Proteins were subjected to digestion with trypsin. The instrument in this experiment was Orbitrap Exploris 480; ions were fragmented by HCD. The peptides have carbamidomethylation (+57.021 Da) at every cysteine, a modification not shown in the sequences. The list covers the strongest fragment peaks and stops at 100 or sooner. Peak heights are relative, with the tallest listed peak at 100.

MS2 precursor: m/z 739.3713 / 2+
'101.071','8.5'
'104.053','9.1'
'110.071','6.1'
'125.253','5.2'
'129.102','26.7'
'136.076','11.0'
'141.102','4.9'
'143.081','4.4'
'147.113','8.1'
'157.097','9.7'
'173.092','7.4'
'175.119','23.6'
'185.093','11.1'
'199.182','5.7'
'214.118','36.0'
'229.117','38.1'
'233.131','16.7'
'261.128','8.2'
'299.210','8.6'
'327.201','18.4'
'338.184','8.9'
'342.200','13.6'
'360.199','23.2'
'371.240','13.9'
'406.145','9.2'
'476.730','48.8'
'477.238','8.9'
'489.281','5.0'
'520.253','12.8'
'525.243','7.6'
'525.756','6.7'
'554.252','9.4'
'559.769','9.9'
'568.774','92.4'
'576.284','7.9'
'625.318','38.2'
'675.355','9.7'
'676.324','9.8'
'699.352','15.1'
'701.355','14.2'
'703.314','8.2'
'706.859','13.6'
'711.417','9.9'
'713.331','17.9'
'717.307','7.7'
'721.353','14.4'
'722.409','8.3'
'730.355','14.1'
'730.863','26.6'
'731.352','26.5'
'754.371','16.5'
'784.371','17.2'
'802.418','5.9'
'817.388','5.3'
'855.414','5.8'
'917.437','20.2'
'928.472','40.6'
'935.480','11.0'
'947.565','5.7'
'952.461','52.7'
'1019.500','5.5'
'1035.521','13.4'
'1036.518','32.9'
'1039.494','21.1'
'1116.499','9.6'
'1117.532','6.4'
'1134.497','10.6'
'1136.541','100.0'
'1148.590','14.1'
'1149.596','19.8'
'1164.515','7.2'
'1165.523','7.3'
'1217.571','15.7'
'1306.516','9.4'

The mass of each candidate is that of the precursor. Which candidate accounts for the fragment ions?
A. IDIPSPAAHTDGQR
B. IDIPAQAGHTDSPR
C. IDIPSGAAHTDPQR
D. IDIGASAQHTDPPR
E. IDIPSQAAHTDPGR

Pick A, IDIPSPAAHTDGQR. b and y ion matches: 16 for A, 8 for B, 10 for C, 6 for D and 10 for E.

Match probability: 99%
Peaks accounted for: 101.071 Imm-Q, 110.071 Imm-H, 143.081 internal AA, 157.097 internal PS-CO, 175.119 y1, 185.093 internal PS, 229.117 b2, 342.200 b3, 360.199 y3, 476.730 y9^2, 520.253 y10^2, 559.769 b11^2, 568.774 y11^2, 576.284 y5, 625.318 y12^2, 713.331 y6, 730.355 precursor-H2O^2, 730.863 precursor-NH3^2, 784.371 y7, 855.414 y8, 952.461 y9, 1039.494 y10, 1136.541 y11